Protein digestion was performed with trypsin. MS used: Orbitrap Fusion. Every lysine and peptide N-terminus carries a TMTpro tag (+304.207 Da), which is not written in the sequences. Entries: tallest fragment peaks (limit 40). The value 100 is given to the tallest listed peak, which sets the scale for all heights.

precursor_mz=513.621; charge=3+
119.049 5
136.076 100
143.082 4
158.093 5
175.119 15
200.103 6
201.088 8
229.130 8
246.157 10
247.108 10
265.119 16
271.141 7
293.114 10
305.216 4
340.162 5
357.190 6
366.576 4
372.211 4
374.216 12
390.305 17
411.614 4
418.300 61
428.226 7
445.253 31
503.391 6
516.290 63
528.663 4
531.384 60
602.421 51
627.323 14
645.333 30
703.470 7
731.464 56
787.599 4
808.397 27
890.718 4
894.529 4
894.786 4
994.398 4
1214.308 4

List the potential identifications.
LLAEYEAAQAR
Est. probability: 0.99

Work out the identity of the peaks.
136.076 -> immonium Y | 516.290 -> y5 | 418.300 -> b1 | 531.384 -> b2 | 731.464 -> b4 | 602.421 -> b3 | 445.253 -> y4 | 645.333 -> y6 | 808.397 -> y7 | 390.305 -> a1 | 265.119 -> int(EY-CO) | 175.119 -> y1 | 627.323 -> y6-H2O | 374.216 -> y3 | 293.114 -> int(EY) | 246.157 -> y2 | 201.088 -> int(AE) | 229.130 -> y2-NH3 | 703.470 -> a4 | 428.226 -> y4-NH3 | 271.141 -> int(AAQ) | 357.190 -> y3-NH3 | 200.103 -> int(AQ) | 503.391 -> a2 | 158.093 -> y1-NH3 | 894.529 -> b5 | 305.216 -> whole tag | 143.082 -> int(AA)

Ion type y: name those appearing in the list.
y1, y2, y3, y4, y5, y6 and y7.

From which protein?
C2 calcium-dependent domain-containing protein 4C (C2cd4c, Q5HZI2), residues 309 to 319.